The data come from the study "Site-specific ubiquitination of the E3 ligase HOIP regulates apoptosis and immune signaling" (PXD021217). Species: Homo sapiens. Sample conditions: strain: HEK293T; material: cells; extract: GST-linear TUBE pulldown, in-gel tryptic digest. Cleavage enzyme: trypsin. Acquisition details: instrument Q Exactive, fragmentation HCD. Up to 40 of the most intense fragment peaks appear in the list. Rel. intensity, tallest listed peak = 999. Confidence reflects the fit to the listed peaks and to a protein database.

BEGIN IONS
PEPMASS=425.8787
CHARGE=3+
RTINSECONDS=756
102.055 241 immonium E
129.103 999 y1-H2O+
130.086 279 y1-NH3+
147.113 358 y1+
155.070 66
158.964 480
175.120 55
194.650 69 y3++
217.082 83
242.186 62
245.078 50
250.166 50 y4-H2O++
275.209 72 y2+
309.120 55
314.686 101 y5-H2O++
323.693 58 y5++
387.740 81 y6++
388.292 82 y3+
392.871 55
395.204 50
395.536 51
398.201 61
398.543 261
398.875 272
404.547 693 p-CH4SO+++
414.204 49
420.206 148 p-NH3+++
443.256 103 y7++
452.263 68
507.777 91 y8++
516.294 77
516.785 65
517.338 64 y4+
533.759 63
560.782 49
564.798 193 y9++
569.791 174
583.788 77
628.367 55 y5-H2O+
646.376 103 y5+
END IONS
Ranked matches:
1. M(ox)NEE(-h2o)KEELKK (toss-up)
2. M(ox)NE(-h2o)EKEELKK (toss-up)
Source protein: TNFAIP3-interacting protein 1 (TNIP1, Q15025)